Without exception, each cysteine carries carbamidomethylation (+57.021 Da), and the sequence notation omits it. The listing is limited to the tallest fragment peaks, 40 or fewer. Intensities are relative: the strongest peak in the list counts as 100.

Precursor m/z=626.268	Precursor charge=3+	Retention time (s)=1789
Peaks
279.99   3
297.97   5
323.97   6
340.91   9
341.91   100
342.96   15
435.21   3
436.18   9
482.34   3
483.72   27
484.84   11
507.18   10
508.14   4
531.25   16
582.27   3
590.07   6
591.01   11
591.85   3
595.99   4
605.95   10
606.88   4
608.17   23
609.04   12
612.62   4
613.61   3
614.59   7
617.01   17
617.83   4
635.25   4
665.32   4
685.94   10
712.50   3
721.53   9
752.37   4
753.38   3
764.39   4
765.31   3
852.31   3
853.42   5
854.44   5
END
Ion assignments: {"436.18": "y3", "507.18": "y4", "635.25": "y5", "764.39": "y6", "685.94": "b11^2+", "721.53": "b12^2+", "508.14": "y4 isotope"}
Rank 1: FYHQASESYEQACTR
ID confidence: 0.99
Lower-ranked matches: -
Chemical formula: C80H113N23O28S | Matched intensity: 13% | Bond coverage: 4 of 14 | Order not shown by the fragments: F1-Y9, C13-R15

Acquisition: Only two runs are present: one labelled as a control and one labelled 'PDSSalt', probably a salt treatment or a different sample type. Digestion of the proteins employed trypsin. Fragmentation by CID. Fragment tolerance: 0.5 m/z.